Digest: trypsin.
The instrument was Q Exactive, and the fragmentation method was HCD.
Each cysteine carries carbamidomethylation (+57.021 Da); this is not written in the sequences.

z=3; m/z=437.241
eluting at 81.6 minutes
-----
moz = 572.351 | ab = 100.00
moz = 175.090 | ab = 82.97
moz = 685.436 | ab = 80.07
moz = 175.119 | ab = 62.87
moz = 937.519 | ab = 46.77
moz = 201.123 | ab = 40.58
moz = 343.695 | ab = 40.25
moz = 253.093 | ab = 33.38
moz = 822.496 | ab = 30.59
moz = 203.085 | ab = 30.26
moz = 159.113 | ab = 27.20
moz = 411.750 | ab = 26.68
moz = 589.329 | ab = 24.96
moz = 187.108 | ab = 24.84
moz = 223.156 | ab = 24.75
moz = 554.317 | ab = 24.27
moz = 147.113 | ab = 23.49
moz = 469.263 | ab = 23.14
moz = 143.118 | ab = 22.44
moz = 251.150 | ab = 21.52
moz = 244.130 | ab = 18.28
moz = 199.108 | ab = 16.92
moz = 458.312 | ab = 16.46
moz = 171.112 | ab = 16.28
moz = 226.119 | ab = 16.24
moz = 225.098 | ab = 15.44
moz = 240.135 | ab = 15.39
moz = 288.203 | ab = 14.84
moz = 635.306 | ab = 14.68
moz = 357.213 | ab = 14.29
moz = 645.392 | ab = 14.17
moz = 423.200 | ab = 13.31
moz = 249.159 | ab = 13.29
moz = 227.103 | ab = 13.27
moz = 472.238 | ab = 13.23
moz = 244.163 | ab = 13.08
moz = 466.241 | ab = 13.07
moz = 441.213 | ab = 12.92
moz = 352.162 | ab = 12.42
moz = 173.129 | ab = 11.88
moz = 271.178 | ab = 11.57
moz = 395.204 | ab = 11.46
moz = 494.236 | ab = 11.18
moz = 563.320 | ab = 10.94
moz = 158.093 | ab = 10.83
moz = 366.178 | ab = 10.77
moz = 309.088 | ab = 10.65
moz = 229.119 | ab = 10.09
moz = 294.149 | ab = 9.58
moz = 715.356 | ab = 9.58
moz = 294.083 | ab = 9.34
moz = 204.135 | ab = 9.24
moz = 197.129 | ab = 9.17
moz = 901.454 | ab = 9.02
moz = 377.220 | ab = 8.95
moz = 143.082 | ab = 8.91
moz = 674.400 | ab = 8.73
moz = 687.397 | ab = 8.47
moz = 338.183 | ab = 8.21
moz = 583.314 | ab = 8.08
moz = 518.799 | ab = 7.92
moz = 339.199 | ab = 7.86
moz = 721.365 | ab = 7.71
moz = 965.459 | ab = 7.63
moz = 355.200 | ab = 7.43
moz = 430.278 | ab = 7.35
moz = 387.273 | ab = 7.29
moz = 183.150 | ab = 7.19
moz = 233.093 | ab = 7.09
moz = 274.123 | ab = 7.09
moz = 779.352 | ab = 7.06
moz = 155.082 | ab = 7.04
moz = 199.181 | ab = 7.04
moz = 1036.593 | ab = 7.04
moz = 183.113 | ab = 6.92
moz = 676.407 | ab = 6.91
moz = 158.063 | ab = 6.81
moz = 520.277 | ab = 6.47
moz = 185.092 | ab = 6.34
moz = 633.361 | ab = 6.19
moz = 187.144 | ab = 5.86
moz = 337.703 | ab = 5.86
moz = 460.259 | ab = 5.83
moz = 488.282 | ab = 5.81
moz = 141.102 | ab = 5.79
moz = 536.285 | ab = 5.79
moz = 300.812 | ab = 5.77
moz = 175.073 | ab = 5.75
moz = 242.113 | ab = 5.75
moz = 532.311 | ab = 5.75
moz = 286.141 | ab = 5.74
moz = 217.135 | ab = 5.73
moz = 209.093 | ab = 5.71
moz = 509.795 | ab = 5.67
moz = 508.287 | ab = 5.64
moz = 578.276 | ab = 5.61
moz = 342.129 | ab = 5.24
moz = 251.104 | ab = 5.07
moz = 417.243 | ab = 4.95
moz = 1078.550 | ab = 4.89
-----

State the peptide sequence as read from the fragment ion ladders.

For the precursor at m/z 437.241 in charge state 3+, the neutral mass is 1308.701 Da.

For the y series, read from the C-terminus and start from water plus a proton (19.018):
y1 175.119: +156.101 = R
y2 288.203: +113.084 = L/I
y3 387.273: +99.070 = V
y4 458.312: +71.039 = A
y5 572.351: +114.039 = N
y6 685.436: +113.085 = L/I
y7 822.496: +137.060 = H
y8 937.519: +115.023 = D
y9 1036.593: +99.074 = V
End of the y ladder to MH+: 273.12 = a gap that may be C(+57.02) + L/I, or S + W (this step gives no order)

Starting from a proton (1.007), the b series reads from the N-terminus:
b2 203.085: +202.078 = a gap that may be A + M, or D + S, or T + T (this step gives no order)
b3 274.123: +71.038 = A

Result: (202.078 Da)AVDHLNAVLR, incomplete where a mass is shown. Leu and Ile weigh the same, so both are written L.

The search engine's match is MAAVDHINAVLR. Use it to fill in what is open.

The gap of 202.078 is MA, calculated 202.078.
Its calculated mass is 1308.697 Da, and the precursor gives 1308.701.

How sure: firm
Ion assignments:
* 158.093 = y1-NH3+
* 175.090 = a2+
* 175.119 = y1+
* 203.085 = b2+
* 271.178 = y2-NH3+
* 274.123 = b3+
* 286.141 = int AVD
* 288.203 = y2+
* 352.162 = int VDH
* 366.178 = int DHI
* 387.273 = y3+
* 411.750 = y7++
* 423.200 = int AVDH
* 458.312 = y4+
* 460.259 = y8-H2O++
* 469.263 = y8++
* 509.795 = y9-H2O++
* 518.799 = y9++
* 554.317 = y10++
* 572.351 = y5+
* 685.436 = y6+
* 822.496 = y7+
* 937.519 = y8+
* 1036.593 = y9+